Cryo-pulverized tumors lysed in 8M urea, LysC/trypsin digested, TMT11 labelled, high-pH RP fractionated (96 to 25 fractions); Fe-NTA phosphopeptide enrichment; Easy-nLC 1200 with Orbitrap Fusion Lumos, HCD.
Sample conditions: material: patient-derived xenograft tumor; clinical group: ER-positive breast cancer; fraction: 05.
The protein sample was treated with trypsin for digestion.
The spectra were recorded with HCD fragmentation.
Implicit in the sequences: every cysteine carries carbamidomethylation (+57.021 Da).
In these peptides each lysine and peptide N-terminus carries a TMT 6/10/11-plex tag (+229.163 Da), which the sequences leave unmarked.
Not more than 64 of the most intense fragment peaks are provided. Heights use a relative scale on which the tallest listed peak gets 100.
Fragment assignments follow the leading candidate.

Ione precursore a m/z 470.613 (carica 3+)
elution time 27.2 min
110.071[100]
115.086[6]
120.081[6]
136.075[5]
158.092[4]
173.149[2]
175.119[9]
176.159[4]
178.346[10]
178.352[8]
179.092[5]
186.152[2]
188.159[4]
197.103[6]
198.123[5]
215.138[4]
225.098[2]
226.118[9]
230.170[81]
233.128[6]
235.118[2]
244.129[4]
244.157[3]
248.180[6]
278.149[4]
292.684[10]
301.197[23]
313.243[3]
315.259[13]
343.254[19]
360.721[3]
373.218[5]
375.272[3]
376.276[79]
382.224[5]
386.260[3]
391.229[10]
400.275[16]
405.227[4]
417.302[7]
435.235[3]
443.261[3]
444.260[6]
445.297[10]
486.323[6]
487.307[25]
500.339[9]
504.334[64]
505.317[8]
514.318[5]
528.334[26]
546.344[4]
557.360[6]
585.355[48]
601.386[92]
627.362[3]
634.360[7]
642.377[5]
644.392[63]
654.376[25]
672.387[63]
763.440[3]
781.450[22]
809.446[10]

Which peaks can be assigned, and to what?
y1 +K 376.28
y2 +Q 504.33
y3 +P 601.39
y3++ 301.20
b1 +I 343.25
b2 +G 400.28
b3 +Q 528.33
b4 +G 585.36
b5 +S 672.39
b6 +H 809.45
b6++ 405.23
y2-H2O 486.32
y2-NH3 487.31
y2-NH3++ 244.16
y3-NH3++ 292.68
b5-H2O 654.38
a1 315.26
a3 500.34
a4 557.36
a5 644.39
a6 781.45
SH-CO internal 197.10
PQ-CO internal 198.12
SH internal 225.10
PQ internal 226.12
HP internal 235.12
H immonium 110.07
intact tag 230.17

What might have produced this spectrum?
IGQGSHPQK
Probability correct: 0.99